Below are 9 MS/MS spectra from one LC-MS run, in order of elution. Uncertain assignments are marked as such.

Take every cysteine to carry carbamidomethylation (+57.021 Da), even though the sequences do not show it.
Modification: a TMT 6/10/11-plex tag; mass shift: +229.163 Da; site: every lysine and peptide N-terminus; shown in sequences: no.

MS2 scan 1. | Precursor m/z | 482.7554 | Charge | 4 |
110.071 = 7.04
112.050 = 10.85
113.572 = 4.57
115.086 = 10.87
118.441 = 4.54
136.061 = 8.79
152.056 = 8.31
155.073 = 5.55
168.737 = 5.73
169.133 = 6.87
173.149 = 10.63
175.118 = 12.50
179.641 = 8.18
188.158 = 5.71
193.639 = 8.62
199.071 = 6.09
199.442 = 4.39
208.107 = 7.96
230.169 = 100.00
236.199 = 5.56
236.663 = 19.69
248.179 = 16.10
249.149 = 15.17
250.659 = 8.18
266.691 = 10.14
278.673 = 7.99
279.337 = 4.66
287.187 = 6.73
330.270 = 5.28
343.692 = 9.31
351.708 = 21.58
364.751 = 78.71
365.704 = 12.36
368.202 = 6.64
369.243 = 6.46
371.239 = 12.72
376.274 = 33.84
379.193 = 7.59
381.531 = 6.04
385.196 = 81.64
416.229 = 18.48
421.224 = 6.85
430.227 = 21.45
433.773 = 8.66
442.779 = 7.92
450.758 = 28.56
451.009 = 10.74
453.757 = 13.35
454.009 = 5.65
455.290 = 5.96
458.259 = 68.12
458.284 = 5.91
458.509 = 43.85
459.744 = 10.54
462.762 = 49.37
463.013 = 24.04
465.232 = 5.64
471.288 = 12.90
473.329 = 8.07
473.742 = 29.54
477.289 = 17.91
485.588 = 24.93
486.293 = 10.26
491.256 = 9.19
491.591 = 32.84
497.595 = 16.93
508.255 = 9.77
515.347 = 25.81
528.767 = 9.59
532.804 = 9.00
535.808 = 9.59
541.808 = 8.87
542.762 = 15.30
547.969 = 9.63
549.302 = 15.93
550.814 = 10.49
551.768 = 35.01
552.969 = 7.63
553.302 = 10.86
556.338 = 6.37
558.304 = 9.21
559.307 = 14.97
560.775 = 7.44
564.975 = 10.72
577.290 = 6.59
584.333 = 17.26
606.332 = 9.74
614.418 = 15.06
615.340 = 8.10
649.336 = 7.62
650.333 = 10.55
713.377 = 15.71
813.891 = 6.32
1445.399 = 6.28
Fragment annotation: 193.639 (b1++); 230.169 (cleaved tag); 250.659 (b2++); 266.691 (y2++); 364.751 (y4++); 365.704 (b4++); 376.274 (y1); 421.224 (b5-H2O++); 430.227 (b5++); 442.779 (y6-H3PO4++); 458.259 (precursor-H3PO4++++); 458.509 (precursor-H3PO4++++ isotope); 465.232 (b6-NH3++); 473.742 (b6++); 486.293 (y7-H3PO4++); 508.255 (b7-H2O++); 515.347 (y2-NH3); 550.814 (y8-H3PO4++); 551.768 (b8-H3PO4++); 584.333 (b3-NH3); 614.418 (y3-NH3); 615.340 (y9-H3PO4++); 713.377 (b4-NH3)
Best hit: RNTEESSS[Phospho]PVRK, probability 0.65; RNTEESS[Phospho]SPVRK, probability 0.30
Protein match: Zinc finger CCCH domain-containing protein 13 (ZC3H13, Q5T200)

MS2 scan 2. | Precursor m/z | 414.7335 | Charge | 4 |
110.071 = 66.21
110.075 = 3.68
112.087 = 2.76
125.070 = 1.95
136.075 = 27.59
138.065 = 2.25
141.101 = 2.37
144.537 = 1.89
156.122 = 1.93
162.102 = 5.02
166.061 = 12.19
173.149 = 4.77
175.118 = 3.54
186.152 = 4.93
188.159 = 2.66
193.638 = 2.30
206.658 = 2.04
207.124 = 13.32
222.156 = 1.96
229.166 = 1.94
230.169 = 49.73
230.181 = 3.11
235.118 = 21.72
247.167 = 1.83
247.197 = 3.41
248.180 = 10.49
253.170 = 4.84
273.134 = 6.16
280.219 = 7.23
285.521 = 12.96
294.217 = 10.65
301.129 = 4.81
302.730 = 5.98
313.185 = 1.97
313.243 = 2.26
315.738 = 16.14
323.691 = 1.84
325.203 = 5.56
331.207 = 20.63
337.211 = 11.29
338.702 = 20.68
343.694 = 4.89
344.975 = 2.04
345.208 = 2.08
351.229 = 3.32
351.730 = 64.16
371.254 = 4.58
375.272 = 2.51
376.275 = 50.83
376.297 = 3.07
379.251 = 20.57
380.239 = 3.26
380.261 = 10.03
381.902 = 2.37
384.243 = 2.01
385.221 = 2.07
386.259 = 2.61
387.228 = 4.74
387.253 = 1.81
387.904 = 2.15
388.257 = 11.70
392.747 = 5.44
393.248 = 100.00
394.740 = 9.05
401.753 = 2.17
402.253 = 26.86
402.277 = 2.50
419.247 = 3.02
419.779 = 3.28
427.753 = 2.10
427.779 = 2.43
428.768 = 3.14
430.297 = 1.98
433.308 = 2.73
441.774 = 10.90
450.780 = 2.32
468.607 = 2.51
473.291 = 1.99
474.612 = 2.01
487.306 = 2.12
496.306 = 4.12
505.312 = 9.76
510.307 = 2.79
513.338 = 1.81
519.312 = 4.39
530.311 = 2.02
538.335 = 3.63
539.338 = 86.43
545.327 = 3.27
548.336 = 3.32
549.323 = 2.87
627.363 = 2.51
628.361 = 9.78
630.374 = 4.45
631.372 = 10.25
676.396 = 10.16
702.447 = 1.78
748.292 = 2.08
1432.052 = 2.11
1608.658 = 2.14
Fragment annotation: 110.071 (immonium H); 136.075 (immonium Y); 207.124 (int PH-CO); 230.169 (cleaved tag); 235.118 (int PH); 273.134 (int HY-CO); 294.217 (b1++); 301.129 (int HY); 338.702 (y3++); 351.730 (b2++); 376.275 (y1); 387.228 (y4++); 393.248 (b3-H3PO4++); 441.774 (b4-H3PO4++); 510.307 (b5-H3PO4++); 539.338 (y2); 676.396 (y3); 702.447 (b2)
Best hit: KDT[Phospho]PHYK, probability 0.99
Theoretical neutral mass: 1654.9052 Da | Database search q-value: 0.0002 | Protein match: Protein scribble homolog (SCRIB, Q14160)

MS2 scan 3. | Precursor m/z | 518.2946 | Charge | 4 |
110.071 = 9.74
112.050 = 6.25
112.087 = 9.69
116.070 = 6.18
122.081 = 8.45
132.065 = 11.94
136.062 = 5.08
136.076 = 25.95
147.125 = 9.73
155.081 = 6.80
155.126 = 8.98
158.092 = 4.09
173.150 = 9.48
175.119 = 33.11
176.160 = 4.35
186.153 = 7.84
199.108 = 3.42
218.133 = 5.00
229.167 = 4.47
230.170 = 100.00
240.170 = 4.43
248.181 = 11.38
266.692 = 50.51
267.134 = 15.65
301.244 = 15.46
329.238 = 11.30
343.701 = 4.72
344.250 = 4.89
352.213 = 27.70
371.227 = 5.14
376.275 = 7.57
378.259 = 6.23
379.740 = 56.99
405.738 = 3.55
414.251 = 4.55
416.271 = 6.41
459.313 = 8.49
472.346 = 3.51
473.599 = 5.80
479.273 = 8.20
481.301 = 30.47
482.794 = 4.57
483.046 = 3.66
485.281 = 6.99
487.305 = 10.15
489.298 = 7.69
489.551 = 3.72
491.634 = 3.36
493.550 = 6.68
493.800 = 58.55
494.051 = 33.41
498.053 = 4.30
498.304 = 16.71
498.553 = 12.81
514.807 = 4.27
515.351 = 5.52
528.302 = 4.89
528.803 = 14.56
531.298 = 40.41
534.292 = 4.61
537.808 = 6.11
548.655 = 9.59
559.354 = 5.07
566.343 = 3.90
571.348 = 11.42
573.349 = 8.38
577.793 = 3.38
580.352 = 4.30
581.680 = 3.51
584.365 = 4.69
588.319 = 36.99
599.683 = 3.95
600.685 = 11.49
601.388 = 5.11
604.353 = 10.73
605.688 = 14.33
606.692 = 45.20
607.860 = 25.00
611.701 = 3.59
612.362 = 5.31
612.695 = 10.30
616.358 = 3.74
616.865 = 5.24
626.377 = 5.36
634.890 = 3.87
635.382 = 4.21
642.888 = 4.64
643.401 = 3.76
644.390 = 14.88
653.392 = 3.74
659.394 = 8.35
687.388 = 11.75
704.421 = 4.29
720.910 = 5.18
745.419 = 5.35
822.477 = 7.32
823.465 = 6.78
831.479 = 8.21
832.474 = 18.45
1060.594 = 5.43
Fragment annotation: 112.087 (immonium R-NH3); 158.092 (y1-NH3); 175.119 (y1); 230.170 (cleaved tag); 266.692 (y2++); 301.244 (a1); 329.238 (b1); 371.227 (y4-NH3++); 379.740 (y4++); 414.251 (y5-H3PO4++); 416.271 (b2); 493.800 (precursor-H3PO4++++); 494.051 (precursor-H3PO4++++ isotope); 515.351 (y2-NH3); 531.298 (b3); 573.349 (b7++); 584.365 (int PEK); 588.319 (b4); 607.860 (b8-H3PO4++); 644.390 (y3-NH3); 659.394 (a5); 687.388 (b5); 720.910 (b10-H3PO4++); 822.477 (y11-H3PO4++)
Best hit: VSDGVTKS[Phospho]PEKR, probability 0.99
Theoretical neutral mass: 2069.1491 Da | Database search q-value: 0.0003 | Protein match: Microtubule-associated protein 2 (MAP2, P11137)

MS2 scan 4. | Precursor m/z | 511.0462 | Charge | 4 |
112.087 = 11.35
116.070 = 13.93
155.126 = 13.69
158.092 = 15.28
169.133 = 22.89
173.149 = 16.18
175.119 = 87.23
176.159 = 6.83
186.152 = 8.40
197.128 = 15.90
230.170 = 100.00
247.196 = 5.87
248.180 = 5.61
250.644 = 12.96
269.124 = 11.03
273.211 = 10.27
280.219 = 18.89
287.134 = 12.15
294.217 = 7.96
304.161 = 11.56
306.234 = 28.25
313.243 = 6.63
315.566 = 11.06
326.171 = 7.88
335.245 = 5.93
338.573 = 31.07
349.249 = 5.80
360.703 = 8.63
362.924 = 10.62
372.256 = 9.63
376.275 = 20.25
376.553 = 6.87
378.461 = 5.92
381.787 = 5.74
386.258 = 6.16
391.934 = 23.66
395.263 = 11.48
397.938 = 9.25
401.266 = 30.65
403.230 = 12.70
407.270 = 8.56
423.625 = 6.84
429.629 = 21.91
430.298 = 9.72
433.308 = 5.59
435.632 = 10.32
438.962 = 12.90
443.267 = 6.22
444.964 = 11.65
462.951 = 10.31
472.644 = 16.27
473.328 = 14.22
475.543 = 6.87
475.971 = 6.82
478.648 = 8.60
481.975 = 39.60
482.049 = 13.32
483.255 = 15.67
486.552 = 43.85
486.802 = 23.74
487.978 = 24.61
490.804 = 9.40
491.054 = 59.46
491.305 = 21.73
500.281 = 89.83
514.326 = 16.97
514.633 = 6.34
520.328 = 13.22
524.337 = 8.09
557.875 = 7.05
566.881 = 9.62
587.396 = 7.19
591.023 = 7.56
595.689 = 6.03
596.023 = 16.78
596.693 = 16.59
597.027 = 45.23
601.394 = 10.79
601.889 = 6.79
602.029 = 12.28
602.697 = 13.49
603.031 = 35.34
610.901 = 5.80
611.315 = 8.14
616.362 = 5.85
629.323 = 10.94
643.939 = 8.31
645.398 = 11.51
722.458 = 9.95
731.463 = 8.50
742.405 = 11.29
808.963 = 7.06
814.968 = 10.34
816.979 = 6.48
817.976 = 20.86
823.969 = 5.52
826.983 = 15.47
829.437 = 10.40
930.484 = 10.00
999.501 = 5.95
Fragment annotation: 112.087 (immonium R-NH3); 158.092 (y1-NH3); 175.119 (y1); 230.170 (cleaved tag); 250.644 (y4++); 287.134 (y2-NH3); 294.217 (b1++); 304.161 (y2); 315.566 (b2+++); 326.171 (int EPV); 403.230 (y3); 483.255 (y4-NH3); 486.552 (precursor-H3PO4++++); 486.802 (precursor-H3PO4++++ isotope); 500.281 (y4); 514.633 (b7+++); 557.875 (b4-H3PO4++); 601.394 (b5-H3PO4++); 611.315 (y5-H2O); 629.323 (y5); 722.458 (b7-H3PO4++); 742.405 (y6); 829.437 (y7); 930.484 (y8); 999.501 (y9-H3PO4)
Best hit: KKS[Phospho]TSLEPVER, probability 0.85; KKST[Phospho]SLEPVER, probability 0.10
Theoretical neutral mass: 2040.1589 Da | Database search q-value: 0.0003 | Protein match: Actin filament-associated protein 1-like 2 (AFAP1L2, Q8N4X5)

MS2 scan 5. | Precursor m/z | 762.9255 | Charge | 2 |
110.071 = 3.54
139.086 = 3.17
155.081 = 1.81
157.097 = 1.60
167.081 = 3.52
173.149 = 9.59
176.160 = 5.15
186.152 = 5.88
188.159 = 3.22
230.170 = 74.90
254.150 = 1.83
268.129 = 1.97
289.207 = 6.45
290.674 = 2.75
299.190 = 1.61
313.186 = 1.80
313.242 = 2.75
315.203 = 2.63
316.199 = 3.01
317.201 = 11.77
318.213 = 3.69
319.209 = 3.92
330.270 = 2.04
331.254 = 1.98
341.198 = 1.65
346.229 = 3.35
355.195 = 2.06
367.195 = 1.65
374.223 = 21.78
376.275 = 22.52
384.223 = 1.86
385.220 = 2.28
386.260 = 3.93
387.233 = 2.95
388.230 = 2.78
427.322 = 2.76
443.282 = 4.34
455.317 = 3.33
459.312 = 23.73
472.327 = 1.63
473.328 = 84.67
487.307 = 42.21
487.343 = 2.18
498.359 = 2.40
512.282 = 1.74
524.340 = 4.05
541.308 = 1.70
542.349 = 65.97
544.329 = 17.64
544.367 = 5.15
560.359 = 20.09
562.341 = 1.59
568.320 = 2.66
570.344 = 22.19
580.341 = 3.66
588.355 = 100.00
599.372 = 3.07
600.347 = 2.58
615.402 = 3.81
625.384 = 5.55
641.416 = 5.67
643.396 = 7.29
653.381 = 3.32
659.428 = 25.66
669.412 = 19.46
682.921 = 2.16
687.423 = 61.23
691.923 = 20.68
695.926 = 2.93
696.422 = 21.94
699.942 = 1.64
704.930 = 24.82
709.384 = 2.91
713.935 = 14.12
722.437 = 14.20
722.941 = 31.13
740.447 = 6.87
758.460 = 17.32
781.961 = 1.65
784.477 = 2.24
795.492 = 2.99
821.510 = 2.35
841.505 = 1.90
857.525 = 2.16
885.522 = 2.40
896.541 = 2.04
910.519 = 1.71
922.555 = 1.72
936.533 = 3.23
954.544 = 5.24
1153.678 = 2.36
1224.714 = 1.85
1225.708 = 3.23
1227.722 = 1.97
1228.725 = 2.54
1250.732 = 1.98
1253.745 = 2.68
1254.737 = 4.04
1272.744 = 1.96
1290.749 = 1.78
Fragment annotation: 230.170 (cleaved tag); 289.207 (a1); 317.201 (b1); 346.229 (a2); 374.223 (b2); 376.275 (y1); 455.317 (y2-H2O); 459.312 (a3); 473.328 (y2); 487.307 (b3); 542.349 (y3-H3PO4); 560.359 (a4); 570.344 (b4-H2O); 588.355 (b4); 643.396 (y4-H3PO4); 659.428 (a5); 669.412 (b5-H2O); 687.423 (b5); 713.935 (precursor-H3PO4++); 740.447 (y5-H3PO4); 784.477 (b6); 857.525 (a7); 885.522 (b7); 954.544 (b8-H3PO4)
Best hit: SGLTVPTS[Phospho]PK, probability 0.85; SGLTVPT[Phospho]SPK, probability 0.15
Theoretical neutral mass: 1523.8366 Da | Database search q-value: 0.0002 | Protein match: Programmed cell death protein 4 (PDCD4, Q53EL6)

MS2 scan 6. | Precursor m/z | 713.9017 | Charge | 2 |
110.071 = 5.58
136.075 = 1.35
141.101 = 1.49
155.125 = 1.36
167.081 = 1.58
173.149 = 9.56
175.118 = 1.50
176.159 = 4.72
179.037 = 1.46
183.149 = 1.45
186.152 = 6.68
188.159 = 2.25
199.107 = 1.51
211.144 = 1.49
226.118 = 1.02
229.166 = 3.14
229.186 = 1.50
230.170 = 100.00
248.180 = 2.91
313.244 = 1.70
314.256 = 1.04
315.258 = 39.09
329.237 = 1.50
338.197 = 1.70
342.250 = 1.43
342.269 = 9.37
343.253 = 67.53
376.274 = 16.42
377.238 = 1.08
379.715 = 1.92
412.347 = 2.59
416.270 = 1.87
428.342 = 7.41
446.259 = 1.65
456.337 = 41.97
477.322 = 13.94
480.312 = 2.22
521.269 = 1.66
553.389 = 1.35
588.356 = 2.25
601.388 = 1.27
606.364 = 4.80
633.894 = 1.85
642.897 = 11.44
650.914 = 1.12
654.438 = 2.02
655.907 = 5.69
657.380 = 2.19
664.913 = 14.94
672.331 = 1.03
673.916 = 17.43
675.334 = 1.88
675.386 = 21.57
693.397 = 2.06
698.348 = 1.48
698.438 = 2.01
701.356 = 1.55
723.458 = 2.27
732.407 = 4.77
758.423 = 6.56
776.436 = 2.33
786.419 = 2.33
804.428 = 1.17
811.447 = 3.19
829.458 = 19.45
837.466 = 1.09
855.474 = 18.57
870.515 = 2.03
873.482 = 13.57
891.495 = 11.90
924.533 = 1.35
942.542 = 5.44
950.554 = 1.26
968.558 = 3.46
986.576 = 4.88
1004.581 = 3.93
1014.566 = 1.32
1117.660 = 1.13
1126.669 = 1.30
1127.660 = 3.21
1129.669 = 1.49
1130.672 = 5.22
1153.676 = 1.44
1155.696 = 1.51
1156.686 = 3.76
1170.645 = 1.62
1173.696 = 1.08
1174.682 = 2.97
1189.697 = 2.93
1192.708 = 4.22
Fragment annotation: 183.149 (int LP-CO); 199.107 (int PT); 211.144 (int LP); 230.170 (cleaved tag); 315.258 (a1); 338.197 (y4-H3PO4++); 343.253 (b1); 376.274 (y1); 428.342 (a2); 456.337 (b2); 477.322 (y2); 553.389 (b3); 588.356 (y3-H2O); 606.364 (y3); 654.438 (b4); 664.913 (precursor-H3PO4++); 675.386 (y4-H3PO4); 723.458 (b5-H3PO4); 776.436 (y5-H3PO4); 873.482 (y6-H3PO4); 986.576 (y7-H3PO4)
Best hit: ILPTS[Phospho]ETK, probability 0.95
Theoretical neutral mass: 1425.7886 Da | Protein match: Protein SON (SON, P18583)

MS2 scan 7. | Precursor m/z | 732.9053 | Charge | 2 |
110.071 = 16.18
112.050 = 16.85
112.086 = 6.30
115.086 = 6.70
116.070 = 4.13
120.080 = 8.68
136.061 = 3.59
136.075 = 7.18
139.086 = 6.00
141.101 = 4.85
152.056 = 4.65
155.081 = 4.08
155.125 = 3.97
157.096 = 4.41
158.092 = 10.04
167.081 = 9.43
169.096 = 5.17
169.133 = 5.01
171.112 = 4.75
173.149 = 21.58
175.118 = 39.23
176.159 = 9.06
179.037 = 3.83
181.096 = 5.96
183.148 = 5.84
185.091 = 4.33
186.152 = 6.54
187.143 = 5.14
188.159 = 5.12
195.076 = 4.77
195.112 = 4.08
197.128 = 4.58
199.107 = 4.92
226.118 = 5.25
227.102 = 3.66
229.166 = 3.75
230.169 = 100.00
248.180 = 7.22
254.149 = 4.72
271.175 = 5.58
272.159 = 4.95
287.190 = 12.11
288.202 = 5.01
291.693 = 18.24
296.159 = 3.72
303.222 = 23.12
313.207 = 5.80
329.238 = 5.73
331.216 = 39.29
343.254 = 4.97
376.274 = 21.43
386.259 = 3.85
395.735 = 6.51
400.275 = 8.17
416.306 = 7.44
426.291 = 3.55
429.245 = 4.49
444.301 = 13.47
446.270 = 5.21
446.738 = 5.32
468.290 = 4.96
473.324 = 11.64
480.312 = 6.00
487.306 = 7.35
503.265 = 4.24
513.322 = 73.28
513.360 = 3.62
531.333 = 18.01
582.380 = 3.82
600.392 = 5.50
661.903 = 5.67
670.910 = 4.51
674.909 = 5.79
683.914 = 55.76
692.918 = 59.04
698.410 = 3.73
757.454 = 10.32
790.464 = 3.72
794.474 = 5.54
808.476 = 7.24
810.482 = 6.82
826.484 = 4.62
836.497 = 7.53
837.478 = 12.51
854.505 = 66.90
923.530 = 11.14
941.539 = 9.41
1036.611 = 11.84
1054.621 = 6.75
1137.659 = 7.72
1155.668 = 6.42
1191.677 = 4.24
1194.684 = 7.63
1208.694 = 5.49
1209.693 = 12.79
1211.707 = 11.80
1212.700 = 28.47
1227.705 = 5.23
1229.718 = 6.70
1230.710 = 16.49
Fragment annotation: 112.086 (immonium R-NH3); 158.092 (y1-NH3); 175.118 (y1); 230.169 (cleaved tag); 254.149 (int TLG-H2O); 271.175 (y2-NH3); 272.159 (int TLG); 288.202 (y2); 296.159 (int PPT); 303.222 (a1); 331.216 (b1); 416.306 (a2); 426.291 (b2-H2O); 429.245 (y4-NH3); 444.301 (b2); 446.270 (y4); 513.322 (b3-H3PO4); 683.914 (precursor-H3PO4++); 757.454 (y7); 808.476 (b6-H3PO4); 836.497 (y8-H2O); 837.478 (y8-NH3); 854.505 (y8); 923.530 (y9-H3PO4); 1036.611 (y10-H3PO4)
Best hit: TIS[Phospho]PPTLGTLR, probability 0.99
Theoretical neutral mass: 1463.7952 Da | Protein match: Exonuclease 1 (EXO1, Q9UQ84)

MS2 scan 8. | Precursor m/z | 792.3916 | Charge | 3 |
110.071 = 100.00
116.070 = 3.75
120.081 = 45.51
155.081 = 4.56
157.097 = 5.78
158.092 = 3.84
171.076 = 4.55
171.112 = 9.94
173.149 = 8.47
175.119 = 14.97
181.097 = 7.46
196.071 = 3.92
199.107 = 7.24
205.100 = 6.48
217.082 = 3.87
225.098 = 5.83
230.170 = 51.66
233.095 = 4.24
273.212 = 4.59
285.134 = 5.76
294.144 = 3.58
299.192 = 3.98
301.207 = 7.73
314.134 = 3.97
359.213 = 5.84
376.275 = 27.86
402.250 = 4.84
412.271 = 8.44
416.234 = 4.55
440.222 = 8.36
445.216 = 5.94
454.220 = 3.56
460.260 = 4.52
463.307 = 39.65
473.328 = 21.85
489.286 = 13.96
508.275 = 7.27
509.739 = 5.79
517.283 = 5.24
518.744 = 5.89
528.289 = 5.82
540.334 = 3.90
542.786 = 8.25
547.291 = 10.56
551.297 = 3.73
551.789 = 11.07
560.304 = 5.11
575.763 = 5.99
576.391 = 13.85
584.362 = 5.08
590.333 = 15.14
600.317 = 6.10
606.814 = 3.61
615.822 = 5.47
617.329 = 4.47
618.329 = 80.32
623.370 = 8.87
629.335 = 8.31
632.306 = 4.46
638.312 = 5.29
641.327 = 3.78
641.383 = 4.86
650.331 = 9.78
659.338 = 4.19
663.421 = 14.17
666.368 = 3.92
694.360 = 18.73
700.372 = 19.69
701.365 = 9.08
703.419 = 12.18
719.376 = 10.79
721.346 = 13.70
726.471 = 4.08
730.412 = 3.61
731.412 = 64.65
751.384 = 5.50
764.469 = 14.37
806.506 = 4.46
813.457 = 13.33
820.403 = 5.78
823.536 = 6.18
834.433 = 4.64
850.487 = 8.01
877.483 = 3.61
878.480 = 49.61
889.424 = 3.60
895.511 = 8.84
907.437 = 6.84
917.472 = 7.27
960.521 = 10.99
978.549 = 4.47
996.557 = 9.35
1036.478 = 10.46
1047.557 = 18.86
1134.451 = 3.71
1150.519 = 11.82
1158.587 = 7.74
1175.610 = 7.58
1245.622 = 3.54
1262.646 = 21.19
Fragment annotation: 110.071 (immonium H); 120.081 (immonium F); 158.092 (y1-NH3); 175.119 (y1); 217.082 (int SE); 225.098 (int HS); 230.170 (cleaved tag); 273.212 (a1); 285.134 (int FH); 301.207 (b1); 402.250 (b2); 489.286 (b3); 508.275 (b7++); 528.289 (y5-H3PO4); 542.786 (b8-H2O++); 551.789 (b8++); 590.333 (a4); 600.317 (b4-H2O); 606.814 (b9-H2O++); 615.822 (b9++); 618.329 (b4); 629.335 (y6-H3PO4); 650.331 (b10-H2O++); 659.338 (b10++); 700.372 (y7-H3PO4); 703.419 (a5); 731.412 (b5); 813.457 (y8-H3PO4); 850.487 (a6); 878.480 (b6); 960.521 (y9-H3PO4); 1047.557 (y10-H3PO4); 1175.610 (y11-H3PO4); 1262.646 (y12-H3PO4)
Best hit: ATSEIFHSQSFLATGS[Phospho]NLR, probability 0.98
Theoretical neutral mass: 2374.1521 Da | Protein match: Septin-10 (SEPTIN10, Q9P0V9)

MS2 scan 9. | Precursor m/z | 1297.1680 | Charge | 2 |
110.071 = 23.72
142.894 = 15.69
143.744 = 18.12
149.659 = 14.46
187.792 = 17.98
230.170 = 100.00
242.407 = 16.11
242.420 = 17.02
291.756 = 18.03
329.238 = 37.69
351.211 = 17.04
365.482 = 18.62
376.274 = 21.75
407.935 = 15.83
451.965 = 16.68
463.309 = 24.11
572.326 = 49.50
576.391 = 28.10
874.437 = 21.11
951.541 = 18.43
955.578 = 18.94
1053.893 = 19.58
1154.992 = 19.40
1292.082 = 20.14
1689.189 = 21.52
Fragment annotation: 110.071 (immonium H); 230.170 (cleaved tag); 329.238 (b1); 376.274 (y1); 463.309 (y2); 572.326 (b3); 576.391 (y3); 874.437 (b6)
Best hit: VQDTSNT[Phospho]GLGEDIIHQLSK, probability 0.55; VQDTS[Phospho]NTGLGEDIIHQLSK, probability 0.20; VQDT[Phospho]SNTGLGEDIIHQLSK, probability 0.10
Protein match: WD repeat-containing protein 75 (WDR75, Q8IWA0)

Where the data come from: Sample organism: Homo sapiens. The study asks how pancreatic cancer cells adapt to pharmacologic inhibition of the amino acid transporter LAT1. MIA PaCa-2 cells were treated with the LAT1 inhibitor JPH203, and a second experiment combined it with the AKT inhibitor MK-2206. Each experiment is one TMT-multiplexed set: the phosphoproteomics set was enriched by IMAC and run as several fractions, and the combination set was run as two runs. Cell lysates digested, labelled with tandem mass tags, phosphopeptides enriched by immobilized metal affinity chromatography (stepwise elution fractions); LC-MS/MS on a Q Exactive with MS2-based TMT quantitation. Digestion of the proteins employed trypsin. Source instrument: Q Exactive.